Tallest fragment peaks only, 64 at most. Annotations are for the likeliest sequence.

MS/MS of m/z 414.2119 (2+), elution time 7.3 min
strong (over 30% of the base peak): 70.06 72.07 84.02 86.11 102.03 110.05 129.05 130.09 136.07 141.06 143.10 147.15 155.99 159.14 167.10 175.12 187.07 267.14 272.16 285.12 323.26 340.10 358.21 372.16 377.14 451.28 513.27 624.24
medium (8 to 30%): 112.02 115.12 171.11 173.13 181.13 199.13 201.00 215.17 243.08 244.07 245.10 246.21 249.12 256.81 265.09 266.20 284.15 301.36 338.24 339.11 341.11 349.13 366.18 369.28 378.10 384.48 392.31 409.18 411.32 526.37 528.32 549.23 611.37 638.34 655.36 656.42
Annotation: 175.12 = y1, 409.18 = y3, 215.17 = b2, 187.07 = a2, 244.07 = a3, 272.16 = y2 or b3, 70.06 = immonium P, 110.05 = immonium H
Likeliest peptide: VDGFHPR - 35%

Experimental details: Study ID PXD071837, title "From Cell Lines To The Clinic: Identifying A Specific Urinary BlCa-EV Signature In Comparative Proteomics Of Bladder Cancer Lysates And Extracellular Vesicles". Biological source: Homo sapiens. The enzyme used for digestion was trypsin. MS instrument: Orbitrap Eclipse | fragmentation: HCD. Low-resolution MS/MS; allow 0.5 m/z on fragment masses.